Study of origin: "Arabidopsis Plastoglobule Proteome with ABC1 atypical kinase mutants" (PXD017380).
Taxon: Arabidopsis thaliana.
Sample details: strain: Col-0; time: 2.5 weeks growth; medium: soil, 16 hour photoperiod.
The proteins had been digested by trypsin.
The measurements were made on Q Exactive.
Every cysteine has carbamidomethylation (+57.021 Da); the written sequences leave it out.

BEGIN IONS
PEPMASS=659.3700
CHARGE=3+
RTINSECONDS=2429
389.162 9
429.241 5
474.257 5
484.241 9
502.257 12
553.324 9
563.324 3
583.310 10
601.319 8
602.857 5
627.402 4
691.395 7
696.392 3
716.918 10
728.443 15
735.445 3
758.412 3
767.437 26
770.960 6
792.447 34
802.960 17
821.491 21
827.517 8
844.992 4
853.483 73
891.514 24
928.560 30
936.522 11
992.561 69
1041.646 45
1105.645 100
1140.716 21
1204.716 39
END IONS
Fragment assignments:
- 691.395: y5+
- 792.447: y6+ +T
- 891.514: y7+ +V
- 992.561: y8+ +T
- 1105.645: y9+ +L
- 553.324: y9++
- 1204.716: y10+ +V
- 602.857: y10++
- 716.918: y12++ +DL
- 767.437: y13++ +T
- 802.960: y14++ +A
- 853.483: y15++ +T
- 728.443: y6-CH4SO+
- 827.517: y7-CH4SO+
- 928.560: y8-CH4SO+
- 1041.646: y9-CH4SO+
- 1140.716: y10-CH4SO+
- 735.445: y13-CH4SO++
- 770.960: y14-CH4SO++
Potential peptides:
1) NGVTATDLVLTVTQM(ox)LRK, probability 0.99
Modified residues: oxidation on M15 | Molecular formula: C84H150N24O28S | Calculated monoisotopic mass: 1975.0772 Da | Share of listed intensity explained: 83% | Cleavages seen: 10 of 17 | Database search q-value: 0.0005